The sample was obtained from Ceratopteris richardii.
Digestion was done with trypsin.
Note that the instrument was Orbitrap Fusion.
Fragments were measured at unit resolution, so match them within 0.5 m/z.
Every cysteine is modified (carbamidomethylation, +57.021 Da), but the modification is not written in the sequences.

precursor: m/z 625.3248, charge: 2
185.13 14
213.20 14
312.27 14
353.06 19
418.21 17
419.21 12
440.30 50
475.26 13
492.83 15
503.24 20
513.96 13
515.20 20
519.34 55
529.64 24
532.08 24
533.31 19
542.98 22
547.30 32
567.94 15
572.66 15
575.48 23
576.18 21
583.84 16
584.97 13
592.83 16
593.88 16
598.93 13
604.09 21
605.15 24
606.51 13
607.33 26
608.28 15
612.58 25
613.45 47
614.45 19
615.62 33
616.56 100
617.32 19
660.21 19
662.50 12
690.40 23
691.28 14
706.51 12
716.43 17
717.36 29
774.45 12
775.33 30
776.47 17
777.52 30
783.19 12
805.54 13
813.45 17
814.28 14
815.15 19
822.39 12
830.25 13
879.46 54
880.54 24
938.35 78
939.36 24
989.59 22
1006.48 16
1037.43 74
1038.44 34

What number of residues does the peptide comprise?
A total of 10 residues.

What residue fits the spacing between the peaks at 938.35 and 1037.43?
The gap amounts to 99.08; the matching residue is valine (V) at residue mass 99.07.

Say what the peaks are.
y3+ (418.21) | y4+ (547.30) | y5+ (660.21) | y6+ (775.33) | y7+ (938.35) | y8+ (1037.43) | y8++ (519.34) | b2+ (213.20) | b3+ (312.27) | b4+ (475.26) | a2+ (185.13) | precursor-H2O++ (616.56) | y6+ M+1 (776.47) | y7+ M+1 (939.36) | y8+ M+1 (1038.44)

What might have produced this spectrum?
1) LVVYDLENER - 99%